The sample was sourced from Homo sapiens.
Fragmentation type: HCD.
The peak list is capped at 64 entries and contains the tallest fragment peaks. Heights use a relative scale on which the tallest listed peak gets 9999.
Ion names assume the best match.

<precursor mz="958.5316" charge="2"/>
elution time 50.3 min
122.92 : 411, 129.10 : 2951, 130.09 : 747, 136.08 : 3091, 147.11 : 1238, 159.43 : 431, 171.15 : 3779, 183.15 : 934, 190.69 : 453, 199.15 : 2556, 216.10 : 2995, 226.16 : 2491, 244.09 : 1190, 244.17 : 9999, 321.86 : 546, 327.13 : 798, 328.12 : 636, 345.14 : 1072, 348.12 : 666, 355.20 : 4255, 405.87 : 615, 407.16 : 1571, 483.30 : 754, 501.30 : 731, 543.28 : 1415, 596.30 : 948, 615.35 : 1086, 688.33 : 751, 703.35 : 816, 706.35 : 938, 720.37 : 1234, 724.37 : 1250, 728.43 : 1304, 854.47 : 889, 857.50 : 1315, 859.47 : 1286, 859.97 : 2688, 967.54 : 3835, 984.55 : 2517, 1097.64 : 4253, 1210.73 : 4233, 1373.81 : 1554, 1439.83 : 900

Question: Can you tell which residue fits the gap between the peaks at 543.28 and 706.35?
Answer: Peak-to-peak difference 163.07; matches tyrosine (Y), residue mass 163.06.

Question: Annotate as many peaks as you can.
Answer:
y1-H2O: 129.10
y1-NH3: 130.09
Imm-Y: 136.08
y1: 147.11
a2: 171.15
b2: 199.15
int TN: 216.10
y2-H2O: 226.16
int NE: 244.09
y2: 244.17
int TNE-H2O: 327.13
int TNE: 345.14
y3-H2O: 355.20
int NEY: 407.16
y4-H2O: 483.30
y4: 501.30
b5: 543.28
y5: 615.35
b6-H2O: 688.33
b6: 706.35
y6: 728.43
y14 2+: 859.47
y8: 984.55
y9: 1097.64
y10: 1210.73

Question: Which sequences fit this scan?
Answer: VVTNEYLLQQLNKEPK [0.99]

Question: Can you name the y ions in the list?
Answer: y1, y2, y4, y5, y6, y8, y9, y10 and y14.

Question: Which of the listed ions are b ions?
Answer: b2, b5 and b6.

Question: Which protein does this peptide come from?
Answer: Leucine-rich repeat-containing protein 36 (LRRC36, Q1X8D7), residues 685 to 700.